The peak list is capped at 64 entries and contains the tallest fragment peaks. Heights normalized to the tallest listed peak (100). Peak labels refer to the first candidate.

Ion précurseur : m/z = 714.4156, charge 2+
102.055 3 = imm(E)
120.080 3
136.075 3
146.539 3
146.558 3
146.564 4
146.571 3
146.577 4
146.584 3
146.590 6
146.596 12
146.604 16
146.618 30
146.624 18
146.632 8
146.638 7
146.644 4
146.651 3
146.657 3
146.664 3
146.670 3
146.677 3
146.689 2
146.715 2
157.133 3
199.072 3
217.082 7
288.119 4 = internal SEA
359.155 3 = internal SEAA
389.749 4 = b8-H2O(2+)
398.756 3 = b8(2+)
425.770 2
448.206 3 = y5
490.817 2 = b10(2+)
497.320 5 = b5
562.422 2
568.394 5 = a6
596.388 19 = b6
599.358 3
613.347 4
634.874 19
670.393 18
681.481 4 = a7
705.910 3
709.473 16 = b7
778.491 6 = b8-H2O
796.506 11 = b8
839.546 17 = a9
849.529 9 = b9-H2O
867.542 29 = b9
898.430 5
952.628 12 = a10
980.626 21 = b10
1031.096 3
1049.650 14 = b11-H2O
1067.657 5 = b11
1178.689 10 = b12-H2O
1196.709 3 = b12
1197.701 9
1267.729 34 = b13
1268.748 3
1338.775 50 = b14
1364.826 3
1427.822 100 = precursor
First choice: RILGGVISAISEAAA
Est. probability: 99%
Theoretical neutral mass: 1426.8144 Da
Precursor mass error: +1.6 ppm
Organism: Homo sapiens
Residues the ladder does not order: R1-G5

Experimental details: This sample is of Homo sapiens origin. Conditions of this sample: run type: fraction series; strain: SK-N-MC expressing HLA-A*02:01; material: cells; health: Ewing sarcoma; treatment: untreated; extract: HLA class I peptides (bb7.2 immunoprecipitation); fraction: 5. The samples were not digested with a protease. The instrument used was Orbitrap Fusion.